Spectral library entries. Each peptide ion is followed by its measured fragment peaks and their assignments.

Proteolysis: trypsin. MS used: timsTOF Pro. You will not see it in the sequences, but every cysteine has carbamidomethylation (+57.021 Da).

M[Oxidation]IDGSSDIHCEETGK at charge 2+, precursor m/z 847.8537
Mz: 376.15 h: 1 id: b3
Mz: 383.16 h: 1
Mz: 434.24 h: 1
Mz: 491.78 h: 1
Mz: 521.21 h: 1
Mz: 588.25 h: 1 id: y10 2+
Mz: 721.26 h: 2
Mz: 723.30 h: 6 id: y6
Mz: 760.38 h: 4
Mz: 766.31 h: 1
Mz: 770.27 h: 1
Mz: 774.34 h: 2 id: y14 2+
Mz: 779.33 h: 1
Mz: 783.34 h: 4
Mz: 807.85 h: 1
Mz: 813.29 h: 2
Mz: 816.39 h: 1
Mz: 830.36 h: 2
Mz: 835.35 h: 1 id: b8
Mz: 837.35 h: 1
Mz: 838.86 h: 6 id: precursor-H2O 2+
Mz: 840.39 h: 6
Mz: 853.25 h: 3
Mz: 860.35 h: 7 id: y7
Mz: 867.22 h: 6
Mz: 972.40 h: 1 id: b9
Mz: 1088.46 h: 1 id: y9
Mz: 1175.49 h: 2 id: y10
Mz: 1262.53 h: 3 id: y11
Mz: 1319.55 h: 7 id: y12
Mz: 1434.58 h: 9 id: y13
Mz: 1567.63 h: 2
Mz: 1630.70 h: 17
Mz: 1677.67 h: 12
Mz: 1694.70 h: 100 id: precursor
Mz: 2415.51 h: 2
Match probability: 99%

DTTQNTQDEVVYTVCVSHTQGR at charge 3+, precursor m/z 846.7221
Mz: 300.12 h: 12 id: b3-H2O
Mz: 327.13 h: 8
Mz: 373.14 h: 9
Mz: 428.18 h: 7 id: b4-H2O
Mz: 474.19 h: 7
Mz: 507.19 h: 8
Mz: 543.20 h: 12 id: b5-NH3
Mz: 560.23 h: 13 id: b5
Mz: 572.78 h: 15 id: y10 2+
Mz: 587.23 h: 14
Mz: 598.31 h: 18 id: y5
Mz: 643.27 h: 8 id: b6-H2O
Mz: 644.25 h: 9 id: b6-NH3
Mz: 661.28 h: 21 id: b6
Mz: 682.24 h: 14
Mz: 685.34 h: 53 id: y6
Mz: 687.29 h: 13
Mz: 692.65 h: 12
Mz: 698.25 h: 7
Mz: 735.01 h: 8
Mz: 751.32 h: 10
Mz: 762.02 h: 12
Mz: 769.35 h: 31
Mz: 784.41 h: 14 id: y7
Mz: 788.32 h: 8
Mz: 798.34 h: 10
Mz: 817.90 h: 22 id: y14 2+
Mz: 836.38 h: 17
Mz: 848.83 h: 9
Mz: 866.40 h: 7 id: y15-H2O 2+
Mz: 944.43 h: 61 id: y8
Mz: 998.36 h: 7
Mz: 1015.44 h: 9
Mz: 1043.51 h: 17 id: y9
Mz: 1052.46 h: 9
Mz: 1144.55 h: 27 id: y10
Mz: 1307.62 h: 77 id: y11
Mz: 1406.67 h: 16
Mz: 1406.68 h: 55 id: y12
Mz: 1466.60 h: 8
Mz: 1505.74 h: 25 id: y13
Mz: 1634.79 h: 35 id: y14
Mz: 1694.68 h: 14
Mz: 1749.82 h: 61 id: y15
Mz: 1859.85 h: 20 id: y16-H2O
Mz: 1877.88 h: 63 id: y16
Mz: 1960.91 h: 30 id: y17-H2O
Mz: 1978.92 h: 91 id: y17
Mz: 2059.93 h: 8
Mz: 2074.95 h: 60 id: y18-H2O
Mz: 2092.97 h: 100 id: y18
Mz: 2184.99 h: 21
Mz: 2203.01 h: 36 id: y19-H2O
Mz: 2204.01 h: 59 id: y19-NH3
Mz: 2221.03 h: 63 id: y19
Mz: 2262.03 h: 13
Mz: 2287.03 h: 32
Mz: 2304.05 h: 52 id: y20-H2O
Mz: 2322.08 h: 39 id: y20
Mz: 2369.04 h: 11
Mz: 2406.09 h: 8 id: y21-NH3
Mz: 2485.10 h: 24
Mz: 2503.11 h: 48
Mz: 2520.14 h: 48
Match probability: 99%